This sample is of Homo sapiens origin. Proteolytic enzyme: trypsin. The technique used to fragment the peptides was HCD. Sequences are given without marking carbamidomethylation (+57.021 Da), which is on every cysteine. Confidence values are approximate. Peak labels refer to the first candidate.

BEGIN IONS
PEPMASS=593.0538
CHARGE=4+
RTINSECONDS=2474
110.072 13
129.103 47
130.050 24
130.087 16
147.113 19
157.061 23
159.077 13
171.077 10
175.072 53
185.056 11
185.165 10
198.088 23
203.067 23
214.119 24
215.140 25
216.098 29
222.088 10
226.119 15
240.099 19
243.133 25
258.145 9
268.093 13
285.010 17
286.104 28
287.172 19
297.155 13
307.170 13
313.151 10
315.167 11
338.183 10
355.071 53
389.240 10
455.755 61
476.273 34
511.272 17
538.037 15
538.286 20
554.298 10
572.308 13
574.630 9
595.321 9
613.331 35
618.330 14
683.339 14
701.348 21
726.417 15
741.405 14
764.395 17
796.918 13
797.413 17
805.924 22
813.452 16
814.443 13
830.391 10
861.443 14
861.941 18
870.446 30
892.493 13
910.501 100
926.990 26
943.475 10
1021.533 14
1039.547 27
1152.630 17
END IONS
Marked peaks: 147.113 -> y1 +K; 389.240 -> y3 +LQ[Deamidated]; 476.273 -> y4 +S; 613.331 -> y5 +H; 307.170 -> y5++; 726.417 -> y6 +L; 813.452 -> y7 +S; 910.501 -> y8 +P; 455.755 -> y8++; 1039.547 -> y9 +E; 1152.630 -> y10 +I; 741.405 -> y13++ +SNK; 805.924 -> y14++ +E; 870.446 -> y15++ +E; 926.990 -> y16++ +L; 618.330 -> y16+++; 203.067 -> b2 +DS; 129.103 -> y1-H2O; 130.087 -> y1-NH3; 258.145 -> y2-H2O; 595.321 -> y5-H2O; 892.493 -> y8-H2O; 1021.533 -> y9-H2O; 511.272 -> y9-H2O++; 796.918 -> y14-H2O++; 797.413 -> y14-NH3++; 861.443 -> y15-H2O++; 861.941 -> y15-NH3++; 185.056 -> b2-H2O; 286.104 -> b3-H2O; 175.072 -> a2; 159.077 -> int TG; 198.088 -> int TGG-H2O; 214.119 -> int GGV; 215.140 -> int LE-CO; 216.098 -> int TGG; 243.133 -> int LE; 315.167 -> int TGGV; 338.183 -> int SLH; 110.072 -> Imm-H
Assignment: DSTGGVLEESNKIEPSLHSLQ[Deamidated]K (0.99)
Elemental formula: C100H165N27O39
Theoretical neutral mass: 2368.1758 Da
Explained intensity: 70%
Protein: Protein-lysine methyltransferase METTL21C (METTL21C, Q5VZV1)
Order not shown by the fragments: D1-S2, T3-V6, S10-K12, L20-Q21